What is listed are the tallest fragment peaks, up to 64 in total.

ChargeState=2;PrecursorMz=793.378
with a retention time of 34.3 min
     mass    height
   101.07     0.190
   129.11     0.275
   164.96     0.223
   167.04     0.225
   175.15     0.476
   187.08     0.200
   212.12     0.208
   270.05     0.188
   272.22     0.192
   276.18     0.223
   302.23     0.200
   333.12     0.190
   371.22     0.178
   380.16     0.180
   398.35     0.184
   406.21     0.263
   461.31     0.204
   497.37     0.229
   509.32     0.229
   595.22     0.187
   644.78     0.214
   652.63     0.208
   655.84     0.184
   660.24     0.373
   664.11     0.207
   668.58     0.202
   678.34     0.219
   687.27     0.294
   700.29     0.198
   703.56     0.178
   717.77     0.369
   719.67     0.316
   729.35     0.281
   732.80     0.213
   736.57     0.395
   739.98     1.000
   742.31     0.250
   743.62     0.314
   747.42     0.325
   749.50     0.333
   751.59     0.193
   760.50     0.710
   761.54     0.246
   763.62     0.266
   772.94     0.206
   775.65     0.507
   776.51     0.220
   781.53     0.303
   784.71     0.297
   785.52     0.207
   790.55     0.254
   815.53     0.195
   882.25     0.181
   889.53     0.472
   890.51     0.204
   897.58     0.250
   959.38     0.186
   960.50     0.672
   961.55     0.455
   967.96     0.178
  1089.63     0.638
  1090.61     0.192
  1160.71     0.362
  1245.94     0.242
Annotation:
y1 +R 175.15
y4 +TQG 461.31
y6 +LE 703.56
y7 +G 760.50
y8 +E 889.53
y9 +A 960.50
y10 +E 1089.63
y11 +A 1160.71
b6 497.37
a2 129.11
a5 398.35
precursor-18^2+ 784.71
y7 isotope 761.54
y8 isotope 890.51
y9 isotope 961.55
y10 isotope 1090.61
Top candidate: VGGPDAEAEGLETQGR
Confidence: 99%
Molecular formula: C64H104N20O27
Calculated monoisotopic mass: 1584.7380 Da
Bond coverage: 8 of 15
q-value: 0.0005
Species: Toxoplasma gondii

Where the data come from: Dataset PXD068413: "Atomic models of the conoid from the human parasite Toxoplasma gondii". The specimen is from Toxoplasma gondii. Digestion of the proteins employed trypsin. MS instrument: Orbitrap Eclipse. Low-resolution MS/MS; allow 0.5 m/z on fragment masses.